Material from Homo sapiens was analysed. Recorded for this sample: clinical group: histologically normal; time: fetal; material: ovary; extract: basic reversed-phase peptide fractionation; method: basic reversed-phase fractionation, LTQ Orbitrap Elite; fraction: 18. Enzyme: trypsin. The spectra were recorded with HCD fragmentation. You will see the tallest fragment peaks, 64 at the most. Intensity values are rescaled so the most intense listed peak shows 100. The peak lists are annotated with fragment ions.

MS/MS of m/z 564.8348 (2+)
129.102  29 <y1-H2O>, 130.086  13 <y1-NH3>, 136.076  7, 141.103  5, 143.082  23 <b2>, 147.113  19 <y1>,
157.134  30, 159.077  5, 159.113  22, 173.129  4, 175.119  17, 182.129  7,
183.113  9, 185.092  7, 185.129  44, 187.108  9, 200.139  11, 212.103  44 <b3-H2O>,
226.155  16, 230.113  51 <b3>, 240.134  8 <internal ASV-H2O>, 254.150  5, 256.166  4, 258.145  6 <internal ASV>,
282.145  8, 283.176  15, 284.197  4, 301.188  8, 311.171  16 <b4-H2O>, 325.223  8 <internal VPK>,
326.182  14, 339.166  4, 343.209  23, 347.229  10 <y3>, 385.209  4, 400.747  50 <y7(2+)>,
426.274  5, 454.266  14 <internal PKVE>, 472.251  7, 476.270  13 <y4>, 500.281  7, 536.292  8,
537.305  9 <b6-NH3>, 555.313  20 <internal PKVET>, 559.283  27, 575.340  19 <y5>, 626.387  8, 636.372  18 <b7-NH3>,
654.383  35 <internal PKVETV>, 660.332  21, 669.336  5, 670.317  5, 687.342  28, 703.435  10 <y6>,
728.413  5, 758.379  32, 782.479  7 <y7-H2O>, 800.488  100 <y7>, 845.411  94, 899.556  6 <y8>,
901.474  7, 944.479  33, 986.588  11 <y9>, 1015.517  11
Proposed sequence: AASVPKVETVK
Reliability: 99%
PTMs: none | Precursor error: +0.0 ppm | Explained intensity: 48% | Neutral mass: 1127.655 Da | Order taken from the database: T9-V10